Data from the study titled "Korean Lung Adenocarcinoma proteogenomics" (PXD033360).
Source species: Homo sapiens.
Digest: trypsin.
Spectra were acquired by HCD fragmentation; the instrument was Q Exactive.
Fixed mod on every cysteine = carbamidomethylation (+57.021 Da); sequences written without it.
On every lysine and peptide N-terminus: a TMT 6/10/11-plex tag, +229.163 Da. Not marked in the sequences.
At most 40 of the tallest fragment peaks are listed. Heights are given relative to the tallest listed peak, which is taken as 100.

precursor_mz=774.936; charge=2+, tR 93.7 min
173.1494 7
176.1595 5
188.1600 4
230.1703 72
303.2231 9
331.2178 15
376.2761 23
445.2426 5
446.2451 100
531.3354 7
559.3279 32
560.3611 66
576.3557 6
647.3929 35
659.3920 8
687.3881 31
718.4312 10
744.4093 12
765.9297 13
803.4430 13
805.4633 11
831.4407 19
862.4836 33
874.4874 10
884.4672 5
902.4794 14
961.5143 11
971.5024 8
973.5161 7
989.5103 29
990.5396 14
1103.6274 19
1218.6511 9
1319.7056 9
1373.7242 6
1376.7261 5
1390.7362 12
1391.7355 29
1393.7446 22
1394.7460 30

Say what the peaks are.
230.1703: intact tag
303.2231: a_1
331.2178: b_1
376.2761: y_1
446.2451: b_2
531.3354: a_3
559.3279: b_3
560.3611: y_3
647.3929: y_4
659.3920: a_4
687.3881: b_4
718.4312: y_5
744.4093: b_5
765.9297: precursor-H2O++
803.4430: a_6
805.4633: y_6
831.4407: b_6
862.4836: y_7
874.4874: a_7
884.4672: b_7-H2O
902.4794: b_7
961.5143: a_8
971.5024: b_8-H2O
973.5161: y_8-NH3
989.5103: b_8
990.5396: y_8
1103.6274: y_9
1218.6511: y_10

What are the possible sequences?
TDLQGSASPSK
ID confidence: 0.99

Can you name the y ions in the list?
y1, y3, y4, y5, y6, y7, y8, y9 and y10.

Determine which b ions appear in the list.
b1, b2, b3, b4, b5, b6, b7 and b8.

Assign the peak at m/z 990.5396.
Identity of m/z 990.5396: y_8 - the last 8 residues (QGSASPSK), charge 1+.